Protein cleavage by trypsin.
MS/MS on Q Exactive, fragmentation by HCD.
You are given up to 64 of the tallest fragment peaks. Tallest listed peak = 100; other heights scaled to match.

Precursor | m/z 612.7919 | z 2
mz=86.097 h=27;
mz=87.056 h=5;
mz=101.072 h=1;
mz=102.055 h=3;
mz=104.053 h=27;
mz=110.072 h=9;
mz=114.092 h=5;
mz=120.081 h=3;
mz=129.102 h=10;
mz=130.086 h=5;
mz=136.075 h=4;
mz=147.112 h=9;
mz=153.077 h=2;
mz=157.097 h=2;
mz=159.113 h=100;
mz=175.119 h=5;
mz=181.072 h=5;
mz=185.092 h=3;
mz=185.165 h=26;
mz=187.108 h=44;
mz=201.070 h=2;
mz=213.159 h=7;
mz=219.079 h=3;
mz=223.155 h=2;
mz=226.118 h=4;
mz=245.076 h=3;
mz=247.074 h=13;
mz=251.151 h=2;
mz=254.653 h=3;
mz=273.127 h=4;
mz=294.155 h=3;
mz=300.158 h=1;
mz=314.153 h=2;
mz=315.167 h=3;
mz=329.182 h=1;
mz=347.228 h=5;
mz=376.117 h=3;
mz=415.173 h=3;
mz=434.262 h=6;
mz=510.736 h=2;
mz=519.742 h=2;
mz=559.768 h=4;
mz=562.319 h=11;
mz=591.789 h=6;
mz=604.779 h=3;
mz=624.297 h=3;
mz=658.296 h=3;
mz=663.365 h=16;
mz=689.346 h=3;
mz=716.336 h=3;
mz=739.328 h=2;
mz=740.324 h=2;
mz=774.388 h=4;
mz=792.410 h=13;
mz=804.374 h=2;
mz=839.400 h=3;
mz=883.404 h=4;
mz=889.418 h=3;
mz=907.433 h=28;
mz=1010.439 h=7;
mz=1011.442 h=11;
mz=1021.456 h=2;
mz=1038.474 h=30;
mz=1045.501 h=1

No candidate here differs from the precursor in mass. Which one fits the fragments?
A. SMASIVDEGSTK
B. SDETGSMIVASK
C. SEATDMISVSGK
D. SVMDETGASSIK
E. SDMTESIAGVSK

D fits best. The number of matched b and y ions is 2 for A, 1 for B, 2 for C, 10 for D and 1 for E.

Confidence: near certain, 99%
Annotated peaks:
imm. L/I: 86.097
imm. E: 102.055
imm. M: 104.053
y1-H2O: 129.102
y1-NH3: 130.086
y1: 147.112
a2: 159.113
b2: 187.108
internal-MD-CO: 219.079
internal-DE: 245.076
internal-MD: 247.074
y3: 347.228
internal-MDE: 376.117
y4: 434.262
y10-H2O 2+: 510.736
y10 2+: 519.742
y6: 562.319
y7: 663.365
y8-H2O: 774.388
y8: 792.410
y9-H2O: 889.418
y9: 907.433
y10-NH3: 1021.456
y10: 1038.474